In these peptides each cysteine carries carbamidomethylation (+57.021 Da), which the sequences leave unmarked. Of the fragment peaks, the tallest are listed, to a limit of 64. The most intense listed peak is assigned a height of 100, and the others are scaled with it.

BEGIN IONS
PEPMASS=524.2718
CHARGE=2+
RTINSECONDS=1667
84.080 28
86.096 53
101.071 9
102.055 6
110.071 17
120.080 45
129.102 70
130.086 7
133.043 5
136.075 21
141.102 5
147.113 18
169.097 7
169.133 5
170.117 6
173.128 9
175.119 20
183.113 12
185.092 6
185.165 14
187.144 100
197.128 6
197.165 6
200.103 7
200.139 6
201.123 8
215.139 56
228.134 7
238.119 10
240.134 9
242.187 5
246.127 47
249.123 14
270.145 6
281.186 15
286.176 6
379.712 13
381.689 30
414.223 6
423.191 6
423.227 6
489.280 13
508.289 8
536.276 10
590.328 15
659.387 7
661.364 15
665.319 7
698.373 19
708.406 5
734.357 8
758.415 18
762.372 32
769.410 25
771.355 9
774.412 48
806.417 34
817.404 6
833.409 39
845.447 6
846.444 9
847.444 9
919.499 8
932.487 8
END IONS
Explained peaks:
imm K-NH3 84.080
imm L/I 86.096
imm E 102.055
y1-H2O 129.102
y1-NH3 130.086
y1 147.113
a2 187.144
b2-H2O 197.128
b2 215.139
b3 286.176
y6^2+ 381.689
y3 423.191
y4 536.276
y5 665.319
y6-CH4SO 698.373
y6 762.372
y7-CH4SO 769.410
y7 833.409
Putative peptide: TIAPELM(+15.99)EK
Estimated confidence: almost certain
Error: -2.6 ppm; Intensity explained: 48%; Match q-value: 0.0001; Order taken from the database: T1-I2, M7-E8
Further peaks fit a co-eluting peptide: LSSPATLNSR/2 at m/z 523.28, with y1 175.119, b2 201.123, y4 489.280, y5 590.328, y6 661.364, y7 758.415, y8 845.447, y9 932.487

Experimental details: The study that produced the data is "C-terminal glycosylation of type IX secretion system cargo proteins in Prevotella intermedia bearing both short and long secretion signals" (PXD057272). Origin (species): Prevotella intermedia ATCC 25611 = DSM 20706. Conditions of this sample: strain: ATCC 25611; medium: brain-heart infusion and tryptic soy broth with hemin, vitamin K and cysteine; time: 24 h growth. The digest was prepared with trypsin. Recorded on Orbitrap Fusion Lumos.